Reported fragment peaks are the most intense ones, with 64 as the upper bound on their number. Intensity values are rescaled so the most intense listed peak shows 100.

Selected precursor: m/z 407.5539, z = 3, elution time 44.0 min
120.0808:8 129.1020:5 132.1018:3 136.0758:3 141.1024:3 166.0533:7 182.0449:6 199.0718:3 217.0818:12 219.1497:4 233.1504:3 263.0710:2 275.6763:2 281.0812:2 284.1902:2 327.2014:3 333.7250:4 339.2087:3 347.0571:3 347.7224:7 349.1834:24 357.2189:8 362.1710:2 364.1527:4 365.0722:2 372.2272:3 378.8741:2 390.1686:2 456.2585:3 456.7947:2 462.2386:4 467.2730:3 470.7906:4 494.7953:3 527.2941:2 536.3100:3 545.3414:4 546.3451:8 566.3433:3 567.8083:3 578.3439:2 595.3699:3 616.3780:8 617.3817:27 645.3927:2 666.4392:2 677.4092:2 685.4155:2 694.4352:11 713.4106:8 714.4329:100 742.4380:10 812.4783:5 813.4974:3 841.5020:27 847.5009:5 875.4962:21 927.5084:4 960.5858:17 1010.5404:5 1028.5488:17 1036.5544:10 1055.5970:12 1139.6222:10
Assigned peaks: b7 (841.5020) | y9-CH4SO (1028.5488) | b9 (1055.5970) | y2-CH4SO (217.0818) | b6 (694.4352) | imm(F) (120.0808) | y1 (166.0533) | b6(2+) (347.7224) | b8(2+) (470.7906) | b6-NH3(2+) (339.2087) | b5 (595.3699) | y2 (281.0812) | b6-NH3 (677.4092) | b5-NH3 (578.3439) | a6 (666.4392) | y2-H2O (263.0710)
Best candidate: KPRNVVFVDM(+15.99) [near certain, 99%]
Modifications: oxidation on M10 | Formula: C54H89N15O15S | Calculated monoisotopic mass: 1219.6383 Da | Error: +1.3 ppm | Share of listed intensity explained: 25% | Bond coverage: 5 of 9 | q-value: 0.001 | Source protein: Heat shock 70 kDa protein 4 (HSPA4, P34932) | Position in protein: 194-203 | Organism: Homo sapiens

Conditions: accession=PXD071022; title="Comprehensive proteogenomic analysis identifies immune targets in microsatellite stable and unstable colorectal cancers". The sample was taken from Homo sapiens. The sample: material: primary tumor tissue (colon); clinical group: colorectal adenocarcinoma; extract: HLA class I peptides (W6/32 immunoprecipitation). The peptides were measured without protease digestion. The peptides were measured on Orbitrap Ascend.